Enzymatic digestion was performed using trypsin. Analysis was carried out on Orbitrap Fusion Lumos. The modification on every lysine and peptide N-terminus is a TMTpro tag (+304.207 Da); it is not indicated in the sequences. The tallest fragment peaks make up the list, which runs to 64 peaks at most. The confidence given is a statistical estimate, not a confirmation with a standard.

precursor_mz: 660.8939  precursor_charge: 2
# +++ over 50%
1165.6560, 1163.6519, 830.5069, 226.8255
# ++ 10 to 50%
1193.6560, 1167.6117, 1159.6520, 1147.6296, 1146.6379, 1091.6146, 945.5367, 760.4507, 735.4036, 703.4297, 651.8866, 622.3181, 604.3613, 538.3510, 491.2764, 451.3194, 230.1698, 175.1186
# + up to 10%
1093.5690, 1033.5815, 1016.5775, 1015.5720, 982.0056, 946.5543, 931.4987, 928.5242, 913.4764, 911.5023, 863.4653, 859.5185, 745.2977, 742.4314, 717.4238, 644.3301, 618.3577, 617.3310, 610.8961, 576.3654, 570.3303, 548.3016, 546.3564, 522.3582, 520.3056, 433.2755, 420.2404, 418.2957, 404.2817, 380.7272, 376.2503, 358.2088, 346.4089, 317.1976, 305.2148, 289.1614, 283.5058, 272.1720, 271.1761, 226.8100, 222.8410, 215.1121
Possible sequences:
1) ADIVGVSSLR, probability 99%
Modifications: only the fixed ones
Formula: C51[13C]7H102N14[15N]2O18
Theoretical neutral mass: 1319.7734 Da
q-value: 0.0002
Observed mass: 1319.773 Da
Residues the ladder does not order: none
Fragment annotation:
175.1186	y1
271.1761	y2-NH3
305.2148	cleaved tag
358.2088	y3-NH3
376.2503	b1
491.2764	b2
576.3654	a3
604.3613	b3
618.3577	y6
651.8866	precursor-H2O 2+
703.4297	b4
717.4238	y7
760.4507	b5
830.5069	y8
859.5185	b6
945.5367	y9
946.5543	b7
1015.5720	b8-H2O
1016.5775	b8-H2O 13C
1033.5815	b8